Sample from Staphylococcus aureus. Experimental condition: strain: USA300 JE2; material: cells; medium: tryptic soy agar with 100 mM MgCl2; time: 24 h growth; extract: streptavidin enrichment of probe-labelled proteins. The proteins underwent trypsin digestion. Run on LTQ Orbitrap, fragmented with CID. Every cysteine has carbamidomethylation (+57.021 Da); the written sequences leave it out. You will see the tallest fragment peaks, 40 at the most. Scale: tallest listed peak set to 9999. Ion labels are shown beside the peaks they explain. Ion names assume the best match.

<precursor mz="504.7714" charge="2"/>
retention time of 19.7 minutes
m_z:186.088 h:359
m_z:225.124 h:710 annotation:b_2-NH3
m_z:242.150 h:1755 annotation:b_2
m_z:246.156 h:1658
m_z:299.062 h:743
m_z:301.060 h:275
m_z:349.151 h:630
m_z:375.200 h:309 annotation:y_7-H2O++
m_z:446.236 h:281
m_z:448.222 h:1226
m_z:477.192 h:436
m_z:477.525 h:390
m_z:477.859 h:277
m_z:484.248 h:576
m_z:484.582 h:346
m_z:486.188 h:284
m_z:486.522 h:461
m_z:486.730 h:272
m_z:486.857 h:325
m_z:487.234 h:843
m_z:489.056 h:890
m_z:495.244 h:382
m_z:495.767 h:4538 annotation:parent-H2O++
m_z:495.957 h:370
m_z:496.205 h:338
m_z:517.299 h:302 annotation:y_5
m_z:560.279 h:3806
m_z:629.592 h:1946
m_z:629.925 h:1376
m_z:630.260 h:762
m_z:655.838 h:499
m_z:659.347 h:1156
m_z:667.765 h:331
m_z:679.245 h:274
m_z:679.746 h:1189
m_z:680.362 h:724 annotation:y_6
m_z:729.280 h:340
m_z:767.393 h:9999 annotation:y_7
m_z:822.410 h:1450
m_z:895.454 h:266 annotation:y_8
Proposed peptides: {"IQSYIDAAK": "confident"}
Mods: none | Elemental formula: C45H73N11O15 | Error: -0.5 ppm | Intensity explained: 43% | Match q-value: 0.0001 | Protein: Putative aldehyde dehydrogenase AldA (aldA, Q99X54) | Position in protein: 341-349 | Neutral mass: 1007.528 Da